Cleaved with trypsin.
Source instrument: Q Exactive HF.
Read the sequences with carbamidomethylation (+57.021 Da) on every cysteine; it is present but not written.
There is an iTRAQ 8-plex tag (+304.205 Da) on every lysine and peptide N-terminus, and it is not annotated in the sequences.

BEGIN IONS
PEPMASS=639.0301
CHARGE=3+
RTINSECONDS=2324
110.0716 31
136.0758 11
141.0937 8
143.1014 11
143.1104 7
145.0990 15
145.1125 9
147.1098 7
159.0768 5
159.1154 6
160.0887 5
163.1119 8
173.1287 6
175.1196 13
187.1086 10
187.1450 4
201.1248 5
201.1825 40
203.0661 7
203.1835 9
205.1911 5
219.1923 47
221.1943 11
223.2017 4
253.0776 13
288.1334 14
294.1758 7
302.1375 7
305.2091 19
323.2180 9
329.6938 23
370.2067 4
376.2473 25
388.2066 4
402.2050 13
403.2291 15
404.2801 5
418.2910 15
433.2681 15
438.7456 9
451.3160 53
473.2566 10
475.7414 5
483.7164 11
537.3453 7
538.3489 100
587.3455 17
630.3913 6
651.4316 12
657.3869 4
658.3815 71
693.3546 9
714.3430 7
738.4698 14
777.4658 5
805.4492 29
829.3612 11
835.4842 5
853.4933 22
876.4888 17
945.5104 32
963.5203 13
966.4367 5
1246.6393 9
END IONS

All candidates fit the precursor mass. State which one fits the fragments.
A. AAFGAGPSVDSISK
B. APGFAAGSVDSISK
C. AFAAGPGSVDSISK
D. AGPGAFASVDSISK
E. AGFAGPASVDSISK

AGPGAFASVDSISK, listed as D.

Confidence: 0.99
Fragment assignments: y2 = 538.3489, b5 = 658.3815, y1 = 451.3160, b8-18 = 945.5104, b6 = 805.4492, b1 = 376.2473, y5 = 853.4933, b7 = 876.4888, b4 = 587.3455, b2 = 433.2681, y4 = 738.4698, b8 = 963.5203, y3 = 651.4316, int. SV = 187.1086, b11-18 = 1246.6393, int. DS = 203.0661, int. SI-28 = 173.1287, int. SI = 201.1248, y5-18 = 835.4842, int. AS = 159.0768